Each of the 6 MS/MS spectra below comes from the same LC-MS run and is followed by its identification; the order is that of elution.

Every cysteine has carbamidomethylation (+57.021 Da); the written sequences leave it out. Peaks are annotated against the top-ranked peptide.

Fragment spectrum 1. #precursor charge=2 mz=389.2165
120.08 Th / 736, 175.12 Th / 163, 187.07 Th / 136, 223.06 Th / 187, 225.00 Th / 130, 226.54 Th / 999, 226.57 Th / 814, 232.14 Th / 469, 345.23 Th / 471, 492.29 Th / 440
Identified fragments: y(1) at 175.12 | y(2) at 232.14 | y(3) at 345.23 | y(4) at 492.29 | b(2) at 187.07 | imm(F) at 120.08
Candidates, best first: {"EGVFLGR": "very strong, 99%"}
Calculated monoisotopic mass: 776.4181 Da; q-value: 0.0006

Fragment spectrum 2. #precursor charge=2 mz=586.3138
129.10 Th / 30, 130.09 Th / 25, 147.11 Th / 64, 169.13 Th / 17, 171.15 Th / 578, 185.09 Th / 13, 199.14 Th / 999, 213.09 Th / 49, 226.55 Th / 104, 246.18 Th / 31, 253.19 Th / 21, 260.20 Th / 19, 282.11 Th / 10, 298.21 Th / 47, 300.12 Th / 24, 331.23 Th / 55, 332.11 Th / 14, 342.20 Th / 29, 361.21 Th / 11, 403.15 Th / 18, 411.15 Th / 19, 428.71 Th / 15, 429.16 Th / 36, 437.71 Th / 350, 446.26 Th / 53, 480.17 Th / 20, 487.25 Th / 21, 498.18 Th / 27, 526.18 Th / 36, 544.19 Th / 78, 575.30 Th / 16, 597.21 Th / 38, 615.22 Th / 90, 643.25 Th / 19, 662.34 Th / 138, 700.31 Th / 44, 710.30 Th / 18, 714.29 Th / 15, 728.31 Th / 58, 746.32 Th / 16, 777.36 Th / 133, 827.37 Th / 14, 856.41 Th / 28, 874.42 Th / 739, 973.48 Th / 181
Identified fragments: y(1) at 147.11 | y(2) at 260.20 | y(3) at 331.23 | y(4) at 446.26 | y(5) at 575.30 | y(6) at 662.34 | y(7) at 777.36 | y(8) at 874.42 | y(8)++ at 437.71 | y(9) at 973.48 | y(9)++ at 487.25 | b(2) at 199.14 | b(3) at 298.21 | y(1)-H2O at 129.10 | y(1)-NH3 at 130.09 | y(8)-H2O at 856.41 | y(8)-H2O++ at 428.71 | a(2) at 171.15 | internal PD-CO at 185.09 | internal PD at 213.09 | internal PDS-H2O at 282.11 | internal PDS at 300.12 | internal DSE at 332.11 | internal SEDA at 403.15 | internal PDSE at 429.16 | internal PDSED at 544.19 | internal PDSEDA at 615.22
Candidates, best first: {"VVVPDSEDALK": "very strong, 99%"}
Calculated monoisotopic mass: 1170.6132 Da; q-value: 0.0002

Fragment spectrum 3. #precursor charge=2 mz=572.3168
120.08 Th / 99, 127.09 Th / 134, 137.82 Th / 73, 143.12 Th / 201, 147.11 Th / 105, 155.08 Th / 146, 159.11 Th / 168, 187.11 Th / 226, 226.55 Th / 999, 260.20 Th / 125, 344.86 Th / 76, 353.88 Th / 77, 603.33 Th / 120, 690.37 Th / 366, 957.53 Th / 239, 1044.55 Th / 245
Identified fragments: y(1) at 147.11 | y(2) at 260.20 | y(5) at 603.33 | y(6) at 690.37 | y(9) at 957.53 | y(10) at 1044.55 | b(2) at 187.11 | a(2) at 159.11 | internal GP-CO at 127.09 | internal GP at 155.08
Candidates, best first: {"VSGPLSVDELK": "very strong, 99%"}
Calculated monoisotopic mass: 1142.6183 Da; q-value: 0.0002

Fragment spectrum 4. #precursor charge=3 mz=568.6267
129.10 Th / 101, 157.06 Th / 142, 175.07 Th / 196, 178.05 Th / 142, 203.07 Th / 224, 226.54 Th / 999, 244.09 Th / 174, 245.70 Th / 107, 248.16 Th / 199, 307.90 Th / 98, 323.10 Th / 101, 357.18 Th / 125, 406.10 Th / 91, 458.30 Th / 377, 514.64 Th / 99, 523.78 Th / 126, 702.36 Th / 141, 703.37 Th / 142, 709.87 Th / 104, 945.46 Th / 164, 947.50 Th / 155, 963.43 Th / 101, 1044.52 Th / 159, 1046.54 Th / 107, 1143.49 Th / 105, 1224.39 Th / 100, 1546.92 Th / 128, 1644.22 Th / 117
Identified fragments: y(2) at 248.16 | y(4) at 458.30 | y(8) at 947.50 | y(9)++ at 523.78 | b(2) at 203.07 | y(1)-H2O at 129.10 | a(2) at 175.07 | internal NEL at 357.18
Candidates, best first: {"SDVNELVMSRDPLTK": "strong, 90%"}
Calculated monoisotopic mass: 1702.8560 Da; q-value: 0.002

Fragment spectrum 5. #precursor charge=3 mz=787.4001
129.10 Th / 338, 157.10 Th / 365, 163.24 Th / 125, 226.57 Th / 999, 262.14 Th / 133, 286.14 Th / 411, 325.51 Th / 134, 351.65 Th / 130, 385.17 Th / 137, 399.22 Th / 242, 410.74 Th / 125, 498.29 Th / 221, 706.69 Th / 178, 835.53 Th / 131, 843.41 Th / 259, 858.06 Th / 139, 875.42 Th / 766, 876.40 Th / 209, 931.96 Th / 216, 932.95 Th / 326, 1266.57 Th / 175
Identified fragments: y(11) at 1266.57 | y(16)++ at 875.42 | y(17)++ at 931.96 | b(2) at 157.10 | b(3) at 286.14 | b(4) at 399.22 | b(5) at 498.29 | y(16)-CH4SO++ at 843.41 | a(2) at 129.10 | internal PTDA at 385.17
Candidates, best first: {"GVELVIPTDAVCAQKM[+15.9949]EAGVEK": "strong, 90%"}
Calculated monoisotopic mass: 2359.1763 Da; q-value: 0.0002

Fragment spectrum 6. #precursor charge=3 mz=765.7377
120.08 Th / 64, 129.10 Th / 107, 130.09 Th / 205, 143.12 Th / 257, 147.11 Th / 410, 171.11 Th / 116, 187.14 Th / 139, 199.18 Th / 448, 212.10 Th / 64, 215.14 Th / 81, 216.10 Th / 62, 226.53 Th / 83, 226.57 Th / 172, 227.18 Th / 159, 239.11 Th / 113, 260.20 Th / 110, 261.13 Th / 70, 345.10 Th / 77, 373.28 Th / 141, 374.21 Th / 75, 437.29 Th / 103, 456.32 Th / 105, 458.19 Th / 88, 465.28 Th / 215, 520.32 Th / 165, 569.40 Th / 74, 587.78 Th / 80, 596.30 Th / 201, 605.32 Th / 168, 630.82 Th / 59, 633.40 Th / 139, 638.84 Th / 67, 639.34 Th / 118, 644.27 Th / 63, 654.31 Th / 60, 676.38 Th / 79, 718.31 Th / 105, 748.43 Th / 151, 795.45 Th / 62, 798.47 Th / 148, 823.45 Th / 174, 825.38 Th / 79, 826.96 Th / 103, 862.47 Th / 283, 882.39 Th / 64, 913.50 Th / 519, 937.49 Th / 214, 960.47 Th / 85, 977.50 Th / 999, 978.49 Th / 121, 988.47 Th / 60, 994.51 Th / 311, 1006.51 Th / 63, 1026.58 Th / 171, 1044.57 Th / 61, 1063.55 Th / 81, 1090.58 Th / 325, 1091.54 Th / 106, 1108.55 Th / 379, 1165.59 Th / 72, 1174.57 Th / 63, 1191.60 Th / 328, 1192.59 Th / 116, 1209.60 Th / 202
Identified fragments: y(1) at 147.11 | y(9)++ at 465.28 | y(10) at 1044.57 | y(15)++ at 826.96 | y(18)++ at 1006.51 | b(2) at 171.11 | y(1)-H2O at 129.10 | y(1)-NH3 at 130.09 | b(18)-NH3++ at 960.47 | a(2) at 143.12 | imm(F) at 120.08
Candidates, best first: {"GILEDDPFKHVDTQGVGQLVK": "strong, 90%"}
Calculated monoisotopic mass: 2294.1907 Da; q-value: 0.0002

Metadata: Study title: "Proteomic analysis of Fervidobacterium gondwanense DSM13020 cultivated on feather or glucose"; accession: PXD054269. This one is from Fervidobacterium gondwanense DSM 13020. Conditions of this sample: strain: DSM 13020; genome: CP126501. Protein cleavage by trypsin. Source instrument: Orbitrap Exploris 480.